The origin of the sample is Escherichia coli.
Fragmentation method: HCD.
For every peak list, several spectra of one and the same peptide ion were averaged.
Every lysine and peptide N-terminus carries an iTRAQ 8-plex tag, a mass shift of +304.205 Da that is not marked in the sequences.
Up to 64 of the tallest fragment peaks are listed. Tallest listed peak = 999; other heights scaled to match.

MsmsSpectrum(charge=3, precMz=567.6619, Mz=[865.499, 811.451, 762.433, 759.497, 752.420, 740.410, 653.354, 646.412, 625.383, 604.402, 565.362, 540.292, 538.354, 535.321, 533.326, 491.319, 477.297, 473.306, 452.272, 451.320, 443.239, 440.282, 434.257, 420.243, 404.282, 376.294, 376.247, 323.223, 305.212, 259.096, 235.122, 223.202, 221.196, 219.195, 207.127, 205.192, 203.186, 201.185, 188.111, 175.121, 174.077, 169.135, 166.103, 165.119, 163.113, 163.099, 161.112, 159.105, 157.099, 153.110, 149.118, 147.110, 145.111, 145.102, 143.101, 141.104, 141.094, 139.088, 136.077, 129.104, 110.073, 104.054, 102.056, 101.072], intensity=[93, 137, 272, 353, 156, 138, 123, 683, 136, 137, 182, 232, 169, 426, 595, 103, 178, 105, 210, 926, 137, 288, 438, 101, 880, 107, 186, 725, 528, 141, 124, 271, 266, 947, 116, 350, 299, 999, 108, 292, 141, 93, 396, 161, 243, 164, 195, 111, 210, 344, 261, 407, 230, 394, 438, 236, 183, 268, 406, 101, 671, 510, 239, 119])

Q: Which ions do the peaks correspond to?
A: [(451.320, "y1"), (538.354, "y2"), (625.383, "y3"), (740.410, "y4"), (811.451, "y5"), (434.257, "b1"), (533.326, "b2"), (646.412, "b3"), (759.497, "b4"), (102.056, "imm. E"), (104.054, "imm. M"), (305.212, "intact tag")]

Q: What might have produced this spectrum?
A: EVILMADSSK - 0.99